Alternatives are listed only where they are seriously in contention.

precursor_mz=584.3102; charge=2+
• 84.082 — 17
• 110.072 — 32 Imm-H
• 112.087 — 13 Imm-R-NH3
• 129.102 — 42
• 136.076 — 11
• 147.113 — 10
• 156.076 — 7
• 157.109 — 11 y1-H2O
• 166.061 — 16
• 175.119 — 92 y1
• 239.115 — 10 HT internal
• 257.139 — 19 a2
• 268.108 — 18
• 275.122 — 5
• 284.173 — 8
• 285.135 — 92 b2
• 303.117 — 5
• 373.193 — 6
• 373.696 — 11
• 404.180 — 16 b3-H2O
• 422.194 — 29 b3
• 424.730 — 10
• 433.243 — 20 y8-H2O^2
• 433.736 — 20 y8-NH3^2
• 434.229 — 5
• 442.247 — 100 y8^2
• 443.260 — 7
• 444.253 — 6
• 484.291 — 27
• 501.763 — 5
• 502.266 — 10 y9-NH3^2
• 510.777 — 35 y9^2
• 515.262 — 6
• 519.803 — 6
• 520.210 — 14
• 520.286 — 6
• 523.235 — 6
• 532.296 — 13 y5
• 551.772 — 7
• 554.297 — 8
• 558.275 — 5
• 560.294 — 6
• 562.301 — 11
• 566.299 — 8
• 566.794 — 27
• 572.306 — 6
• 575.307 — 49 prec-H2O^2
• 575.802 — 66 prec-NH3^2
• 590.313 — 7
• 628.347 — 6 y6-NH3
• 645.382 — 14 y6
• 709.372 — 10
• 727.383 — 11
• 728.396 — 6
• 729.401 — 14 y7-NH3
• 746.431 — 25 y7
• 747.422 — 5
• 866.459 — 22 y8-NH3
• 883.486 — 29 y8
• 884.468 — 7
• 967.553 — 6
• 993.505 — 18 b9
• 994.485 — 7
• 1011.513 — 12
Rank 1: FHHTIGGSRR
Assignment confidence: confident, 99%
Chemical formula: C50H78N20O13; Calculated mass: 1166.6057 Da; Error: +0.1 ppm; Taxon: Homo sapiens; Precursor neutral mass: 1166.606 Da

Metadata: Material from Homo sapiens was analysed. The study asks which proteins interact with the previously uncharacterised protein CYYR1. HEK293 cells were transfected with GFP-CYYR1 or GFP alone, and lysates were purified on GFP-Trap resin and compared by label-free quantitative proteomics, with five biological replicates per condition. Experimental condition: strain: HEK293; material: cell lysate; extract: GFP-Trap affinity pull-down. The proteins had been digested by trypsin. Instrument: Q Exactive HF-X; fragmentation: HCD.